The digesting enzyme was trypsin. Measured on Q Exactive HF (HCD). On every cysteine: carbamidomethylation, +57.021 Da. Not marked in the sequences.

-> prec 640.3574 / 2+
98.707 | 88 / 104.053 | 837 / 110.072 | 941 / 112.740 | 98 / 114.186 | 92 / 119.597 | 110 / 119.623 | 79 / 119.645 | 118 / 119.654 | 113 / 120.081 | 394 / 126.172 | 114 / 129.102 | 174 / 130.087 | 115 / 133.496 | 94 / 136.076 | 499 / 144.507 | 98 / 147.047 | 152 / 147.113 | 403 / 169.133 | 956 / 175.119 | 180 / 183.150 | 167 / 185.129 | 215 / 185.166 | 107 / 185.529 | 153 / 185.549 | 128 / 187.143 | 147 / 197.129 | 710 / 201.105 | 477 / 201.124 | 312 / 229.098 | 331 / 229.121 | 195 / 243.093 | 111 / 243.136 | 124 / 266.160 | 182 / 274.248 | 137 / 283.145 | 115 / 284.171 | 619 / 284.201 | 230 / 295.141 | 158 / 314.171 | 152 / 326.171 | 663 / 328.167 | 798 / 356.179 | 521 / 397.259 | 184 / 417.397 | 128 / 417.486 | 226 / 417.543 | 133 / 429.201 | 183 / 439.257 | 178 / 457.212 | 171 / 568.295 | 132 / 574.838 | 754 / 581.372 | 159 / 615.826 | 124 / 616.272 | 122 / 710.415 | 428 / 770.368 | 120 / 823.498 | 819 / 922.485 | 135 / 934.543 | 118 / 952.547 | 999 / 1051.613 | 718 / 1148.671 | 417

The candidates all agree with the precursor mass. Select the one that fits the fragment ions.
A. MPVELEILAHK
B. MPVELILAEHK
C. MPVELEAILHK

Answer: C
b and y ions matched to peaks: 12 for A, 11 for B and 14 for C.

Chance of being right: 0.99
Fragment ions: 952.55: y8; 169.13: int PV-CO; 110.07: immonium H; 104.05: immonium M; 823.50: y7; 328.17: b3; 574.84: y10^2; 1051.61: y9; 197.13: int PV; 326.17: int PVE; 284.17: y2; 201.11: a2; 710.42: y6; 1148.67: y10; 147.11: y1; 229.10: b2; 185.13: int AI; 397.26: y3; 266.16: y2-H2O; 439.26: int PVEL; 129.10: y1-H2O; 457.21: b4; 581.37: y5; 314.17: int LEA; 568.30: int PVELE; 243.14: int EL; 770.37: b7; 934.54: y8-H2O; 130.09: y1-NH3